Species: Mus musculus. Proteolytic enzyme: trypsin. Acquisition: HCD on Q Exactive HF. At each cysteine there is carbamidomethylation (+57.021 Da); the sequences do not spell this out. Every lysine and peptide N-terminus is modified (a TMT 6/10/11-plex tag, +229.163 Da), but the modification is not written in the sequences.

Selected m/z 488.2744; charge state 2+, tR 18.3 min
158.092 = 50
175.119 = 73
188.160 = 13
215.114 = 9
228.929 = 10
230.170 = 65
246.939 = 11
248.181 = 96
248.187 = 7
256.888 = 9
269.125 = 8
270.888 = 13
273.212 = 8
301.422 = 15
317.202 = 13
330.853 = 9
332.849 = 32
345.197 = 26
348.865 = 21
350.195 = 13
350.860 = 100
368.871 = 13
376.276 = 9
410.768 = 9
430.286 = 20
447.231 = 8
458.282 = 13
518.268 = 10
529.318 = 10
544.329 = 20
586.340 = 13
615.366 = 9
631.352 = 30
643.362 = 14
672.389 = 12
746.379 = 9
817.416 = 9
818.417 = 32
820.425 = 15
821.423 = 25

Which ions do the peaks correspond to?
158.092 -> y1-NH3, 175.119 -> y1, 215.114 -> y2-NH3, 230.170 -> whole tag, 317.202 -> a1, 345.197 -> b1, 430.286 -> a2, 447.231 -> y5, 458.282 -> b2, 518.268 -> y6, 529.318 -> b3, 586.340 -> b4, 615.366 -> a5, 631.352 -> y7, 643.362 -> b5

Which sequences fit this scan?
{"DLAGGTGR": 0.99}

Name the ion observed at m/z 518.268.
mz=518.268; ion=y6; description=the last 6 residues (AGGTGR), charge 1+

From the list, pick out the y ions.
y1, y5, y6 and y7.

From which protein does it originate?
F-BAR and double SH3 domains protein 1 (Fchsd1, Q6PFY1), residues 107 to 114.